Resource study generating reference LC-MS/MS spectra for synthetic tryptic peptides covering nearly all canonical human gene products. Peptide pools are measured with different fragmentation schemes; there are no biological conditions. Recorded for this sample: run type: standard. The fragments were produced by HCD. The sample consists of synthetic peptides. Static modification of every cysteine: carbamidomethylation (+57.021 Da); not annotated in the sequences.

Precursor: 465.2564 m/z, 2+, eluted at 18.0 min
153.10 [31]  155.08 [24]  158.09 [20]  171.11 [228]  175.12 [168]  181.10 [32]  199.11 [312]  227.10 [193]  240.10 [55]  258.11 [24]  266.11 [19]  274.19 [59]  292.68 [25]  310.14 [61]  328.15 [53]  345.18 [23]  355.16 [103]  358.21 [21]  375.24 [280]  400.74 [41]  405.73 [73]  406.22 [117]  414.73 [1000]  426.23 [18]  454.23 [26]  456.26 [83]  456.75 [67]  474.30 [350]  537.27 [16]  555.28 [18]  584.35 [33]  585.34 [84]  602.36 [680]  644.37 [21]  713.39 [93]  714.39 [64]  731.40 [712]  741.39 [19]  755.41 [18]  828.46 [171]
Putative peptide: TPEQVTVR (confidence 99%)
PTMs: none | Chemical formula: C39H68N12O14 | Bonds covered: 7 of 7 | Order not fixed by the main ion series: none
Peak identities: [(175.12, "y(1)"), (274.19, "y(2)"), (375.24, "y(3)"), (474.30, "y(4)"), (602.36, "y(5)"), (731.40, "y(6)"), (828.46, "y(7)"), (414.73, "y(7)(2+)"), (199.11, "b(2)"), (328.15, "b(3)"), (555.28, "b(5)"), (158.09, "y(1)-17"), (358.21, "y(3)-17"), (584.35, "y(5)-18"), (585.34, "y(5)-17"), (292.68, "y(5)-18(2+)"), (713.39, "y(6)-18"), (405.73, "y(7)-18(2+)"), (406.22, "y(7)-17(2+)"), (181.10, "b(2)-18"), (310.14, "b(3)-18"), (537.27, "b(5)-18"), (171.11, "a(2)"), (227.10, "PE internal"), (240.10, "EQ-18 internal"), (258.11, "EQ internal"), (355.16, "PEQ internal"), (454.23, "PEQV internal")]